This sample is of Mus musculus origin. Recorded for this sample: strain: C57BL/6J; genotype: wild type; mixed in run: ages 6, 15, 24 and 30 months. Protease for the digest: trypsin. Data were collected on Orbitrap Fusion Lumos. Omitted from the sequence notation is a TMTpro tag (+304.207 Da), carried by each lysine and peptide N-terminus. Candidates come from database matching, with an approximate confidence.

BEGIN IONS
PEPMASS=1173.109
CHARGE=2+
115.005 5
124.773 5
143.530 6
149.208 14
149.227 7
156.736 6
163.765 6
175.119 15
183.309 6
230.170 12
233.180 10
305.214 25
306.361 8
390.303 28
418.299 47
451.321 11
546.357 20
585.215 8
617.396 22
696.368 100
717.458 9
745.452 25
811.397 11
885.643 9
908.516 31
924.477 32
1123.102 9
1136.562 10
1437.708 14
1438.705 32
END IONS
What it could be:
1) IQAQYPGFPDLN(deam)SAVTYR (prob. 99%)
Mods: deamidation on N12 | Elemental formula: C101[13C]7H162N24[15N]2O32 | Share of listed intensity explained: 72% | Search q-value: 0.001 | Source protein: Cadherin-related family member 5 (Cdhr5, Q8VHF2) | Residues: 388-405 | Measured neutral mass: 2344.203 Da
What each peak is: 175.119 is y1; 305.214 is tag ion; 390.303 is a1; 418.299 is b1; 546.357 is b2; 617.396 is b3; 696.368 is y6; 717.458 is a4; 745.452 is b4; 811.397 is y7; 908.516 is b5; 924.477 is y8; 1136.562 is y10; 1437.708 is y13